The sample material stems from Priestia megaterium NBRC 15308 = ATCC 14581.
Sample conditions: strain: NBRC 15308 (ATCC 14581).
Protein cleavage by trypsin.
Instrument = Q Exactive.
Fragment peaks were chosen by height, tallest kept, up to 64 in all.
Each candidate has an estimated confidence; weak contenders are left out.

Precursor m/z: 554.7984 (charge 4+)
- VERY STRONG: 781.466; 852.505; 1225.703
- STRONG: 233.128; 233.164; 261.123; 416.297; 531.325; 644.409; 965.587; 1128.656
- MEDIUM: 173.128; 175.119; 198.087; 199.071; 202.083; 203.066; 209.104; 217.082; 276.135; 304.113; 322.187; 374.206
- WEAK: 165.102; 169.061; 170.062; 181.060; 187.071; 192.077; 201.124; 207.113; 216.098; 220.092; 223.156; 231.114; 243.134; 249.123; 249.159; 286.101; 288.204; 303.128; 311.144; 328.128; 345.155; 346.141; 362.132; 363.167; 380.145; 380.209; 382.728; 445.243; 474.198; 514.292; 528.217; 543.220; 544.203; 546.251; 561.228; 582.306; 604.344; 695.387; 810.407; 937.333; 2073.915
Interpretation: ESFQSIEGIPYLAHIDKLR, probability 99%
Modified residues: none
Chemical formula: C101H158N26O30
Matched intensity: 82%
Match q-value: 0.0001
Source protein: Putative alp7A (BG04_5864, A0A0B6AWW0)
Observed mass: 2215.164 Da
Stretches of unproven order: E1-S2, F3-I9
Identified fragments: 175.12 -> y1, 288.20 -> y2, 416.30 -> y3, 531.33 -> y4, 644.41 -> y5, 781.47 -> y6, 852.51 -> y7, 965.59 -> y8, 1128.66 -> y9, 1225.70 -> y10, 217.08 -> b2, 382.73 -> y6-17(2+), 604.34 -> y10-18(2+), 199.07 -> b2-18, 346.14 -> b3-18, 474.20 -> b4-18, 561.23 -> b5-18, 169.06 -> internal EG-18, 173.13 -> internal SI-28, 187.07 -> internal EG, 198.09 -> internal QS-18, 201.12 -> internal SI, 209.10 -> internal AH, 216.10 -> internal QS, 233.13 -> internal PY-28, 243.13 -> internal IE, 261.12 -> internal PY, 276.14 -> internal FQ, 322.19 -> internal LAH, 345.16 -> internal SFQ-18, 363.17 -> internal SFQ, 374.21 -> internal IPY, 445.24 -> internal PYLA, 582.31 -> internal PYLAH, 695.39 -> internal PYLAHI